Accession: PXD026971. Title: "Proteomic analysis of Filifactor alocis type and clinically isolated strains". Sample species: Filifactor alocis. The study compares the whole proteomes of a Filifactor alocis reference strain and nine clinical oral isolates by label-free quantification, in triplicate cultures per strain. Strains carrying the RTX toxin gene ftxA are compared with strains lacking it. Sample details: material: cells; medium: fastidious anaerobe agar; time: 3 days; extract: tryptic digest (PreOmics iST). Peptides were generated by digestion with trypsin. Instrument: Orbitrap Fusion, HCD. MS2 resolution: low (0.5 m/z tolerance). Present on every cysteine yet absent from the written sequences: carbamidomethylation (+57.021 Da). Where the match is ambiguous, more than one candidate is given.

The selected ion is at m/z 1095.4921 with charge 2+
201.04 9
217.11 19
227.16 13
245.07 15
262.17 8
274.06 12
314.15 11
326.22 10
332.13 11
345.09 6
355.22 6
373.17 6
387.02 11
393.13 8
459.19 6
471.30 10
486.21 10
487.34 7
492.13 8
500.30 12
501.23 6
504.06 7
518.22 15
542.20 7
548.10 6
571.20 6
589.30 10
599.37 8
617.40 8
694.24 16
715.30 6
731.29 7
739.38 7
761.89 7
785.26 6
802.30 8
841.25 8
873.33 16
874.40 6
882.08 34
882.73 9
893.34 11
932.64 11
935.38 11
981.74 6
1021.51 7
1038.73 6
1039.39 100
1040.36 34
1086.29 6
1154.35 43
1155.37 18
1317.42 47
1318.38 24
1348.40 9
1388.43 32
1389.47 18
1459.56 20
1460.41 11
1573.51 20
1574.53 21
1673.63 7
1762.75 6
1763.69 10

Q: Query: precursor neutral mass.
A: Result 2188.970 Da; calc: (m/z − 1.00728) × 2.

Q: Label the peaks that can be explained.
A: a2 = 217.11, b2-H2O = 227.16, b2 = 245.07, y2 = 262.17, b3-H2O = 314.15, b3 = 332.13, y3 = 393.13, y4 = 492.13, b5 = 518.22, a6 = 589.30, b6-H2O = 599.37, b6 = 617.40, y6 = 694.24, b7 = 731.29, b8-NH3 = 785.26, b8 = 802.30, y7 = 841.25, b9 = 873.33, b9 M+1 = 874.40, y9 = 1039.39, y9 M+1 = 1040.36, prec-H2O^2 = 1086.29, y10 = 1154.35, y10 M+1 = 1155.37, y11 = 1317.42, y11 M+1 = 1318.38, y12 = 1388.43, y12 M+1 = 1389.47, y13 = 1459.56, y13 M+1 = 1460.41, y14 = 1573.51, y14 M+1 = 1574.53

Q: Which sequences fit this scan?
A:
1. MLSADVNAAYDPTFSDVMDK, probability 99%

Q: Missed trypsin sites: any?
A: None present.

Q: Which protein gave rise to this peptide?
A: M18 family aminopeptidase (HMPREF0389_00449, D6GS92), residues 329 to 348.

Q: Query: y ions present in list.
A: y2, y3, y4, y6, y7, y9, y10, y11, y12, y13 and y14.